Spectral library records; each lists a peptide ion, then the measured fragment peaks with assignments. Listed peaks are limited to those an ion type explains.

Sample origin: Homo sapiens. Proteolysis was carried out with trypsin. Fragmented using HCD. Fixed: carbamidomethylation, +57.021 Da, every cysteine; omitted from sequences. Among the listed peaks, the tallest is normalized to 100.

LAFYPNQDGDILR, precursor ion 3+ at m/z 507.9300
120.082:83.1 imm. F
136.077:43.1 imm. Y
157.135:34.4 a2
175.120:48.7 y1
185.130:48.4 b2
199.182:25.5 internal IL-CO
212.105:35.1 internal PN
227.175:8.6 internal IL
283.146:26.5 internal FY-CO
288.205:25.4 y2
311.142:5.9 internal FY
332.199:54.3 b3
401.292:49.3 y3
455.194:8.1 internal PNQD
505.753:28.7 y9-NH3^2
514.264:18.3 y9^2
516.320:9.3 y4
573.341:100.0 y5
688.368:60.9 y6
798.418:8.1 y7-H2O
799.398:12.9 y7-NH3
816.427:11.2 y7
930.463:9.7 y8
1027.528:25.1 y9
Estimated confidence: 99%

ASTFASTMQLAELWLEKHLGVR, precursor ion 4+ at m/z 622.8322
120.081:79.7 imm. F
131.082:20.0 a2
159.077:23.0 b2
159.092:9.7 imm. W
161.093:8.4 internal ST-CO
171.077:11.4 internal ST-H2O
175.120:16.3 y1
189.088:10.8 internal ST
191.118:34.8 internal FA-CO
201.088:8.9 internal AE
219.114:29.0 internal FA
221.129:87.8 internal TF-CO
231.113:28.4 internal TF-H2O
242.114:63.4 b3-H2O
249.124:33.9 internal TF
314.173:8.6 internal LAE
331.210:24.8 y3
389.183:21.2 b4-H2O
444.294:25.4 y4
569.333:34.1 y9^2
581.354:58.9 y5
608.341:10.9 y15^3
625.874:27.1 y10^2
671.035:13.8 y17^3
681.393:9.5 y11-H2O^2
690.396:44.3 y11^2
709.450:22.8 y6
725.915:100.0 y12^2
782.458:84.7 y13^2
837.976:31.4 y14-NH3^2
838.484:44.5 y14-NH3^2+i
846.485:60.4 y14^2
912.007:32.9 y15^2
951.579:20.6 y8
962.527:19.7 y16^2
1006.047:34.8 y17^2
1041.568:22.5 y18^2
1137.658:13.5 y9
Estimated confidence: 99%

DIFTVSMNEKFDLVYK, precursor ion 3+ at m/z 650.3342
120.082:28.5 imm. F
129.103:10.7 y1-H2O
130.087:3.9 y1-NH3
136.077:6.1 imm. Y
147.114:6.8 y1
187.109:1.1 internal VS
201.125:100.0 a2
221.130:9.3 internal FT-CO
229.120:15.1 b2
231.115:7.6 internal FT-H2O
244.094:1.4 internal NE
249.126:7.5 internal FT
288.158:1.8 internal TVS
292.167:4.1 y2-H2O
310.178:26.2 y2
333.123:1.2 internal SMN
376.189:1.6 b3
409.245:1.9 y3
459.227:1.4 b4-H2O
475.259:1.3 internal FDLV
522.336:8.4 y4
558.295:1.2 b5-H2O
578.303:1.8 y9^2
637.362:2.2 y5
644.338:1.7 p-H2O^3
687.348:14.7 y11^2
728.379:1.5 y12-NH3^2
736.880:10.8 y12^2
737.382:13.5 y12^2+i
784.426:5.7 y6
787.401:10.0 y13^2
851.932:2.3 y14-H2O^2
860.936:11.2 y14^2
861.437:18.3 y14^2+i
912.533:2.4 y7
1041.566:2.3 y8
1155.613:5.3 y9
1156.612:5.8 y9+i
1286.661:3.8 y10
1373.670:7.1 y11
Estimated confidence: 99%